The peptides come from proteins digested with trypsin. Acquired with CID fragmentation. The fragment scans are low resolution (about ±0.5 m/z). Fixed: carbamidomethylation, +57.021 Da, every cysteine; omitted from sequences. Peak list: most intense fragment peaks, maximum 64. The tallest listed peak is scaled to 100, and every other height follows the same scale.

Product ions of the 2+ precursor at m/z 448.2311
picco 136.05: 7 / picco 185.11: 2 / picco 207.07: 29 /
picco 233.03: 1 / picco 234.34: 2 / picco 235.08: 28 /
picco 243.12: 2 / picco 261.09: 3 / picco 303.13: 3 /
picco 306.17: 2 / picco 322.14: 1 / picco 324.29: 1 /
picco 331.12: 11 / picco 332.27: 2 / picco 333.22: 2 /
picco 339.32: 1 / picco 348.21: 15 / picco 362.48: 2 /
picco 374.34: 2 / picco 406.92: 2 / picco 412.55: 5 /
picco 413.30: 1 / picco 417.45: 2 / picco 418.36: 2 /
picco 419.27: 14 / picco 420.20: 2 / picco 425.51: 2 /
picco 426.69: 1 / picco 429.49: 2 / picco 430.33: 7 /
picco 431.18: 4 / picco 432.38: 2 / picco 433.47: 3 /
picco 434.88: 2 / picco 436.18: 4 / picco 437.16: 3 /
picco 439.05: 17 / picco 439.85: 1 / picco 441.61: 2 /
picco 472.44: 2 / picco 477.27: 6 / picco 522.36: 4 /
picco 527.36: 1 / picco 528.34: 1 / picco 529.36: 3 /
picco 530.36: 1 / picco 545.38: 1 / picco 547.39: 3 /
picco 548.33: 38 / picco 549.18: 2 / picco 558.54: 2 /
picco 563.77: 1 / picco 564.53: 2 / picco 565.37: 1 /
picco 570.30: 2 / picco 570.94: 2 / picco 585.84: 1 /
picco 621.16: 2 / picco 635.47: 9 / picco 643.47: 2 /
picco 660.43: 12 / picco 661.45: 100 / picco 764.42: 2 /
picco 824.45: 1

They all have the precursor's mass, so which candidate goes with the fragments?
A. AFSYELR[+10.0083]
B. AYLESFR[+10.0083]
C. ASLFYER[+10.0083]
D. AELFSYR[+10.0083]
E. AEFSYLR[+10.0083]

Choice B, AYLESFR[+10.0083].

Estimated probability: 99%
Matched peaks:
m/z 185.11: y1
m/z 332.27: y2
m/z 419.27: y3
m/z 548.33: y4
m/z 661.45: y5
m/z 235.08: b2
m/z 348.21: b3
m/z 477.27: b4
m/z 207.07: a2
m/z 331.12: y5^2 or b3-NH3
m/z 439.05: precursor-H2O^2
m/z 136.05: immonium Y
m/z 420.20: y3 iso1
m/z 549.18: y4 iso1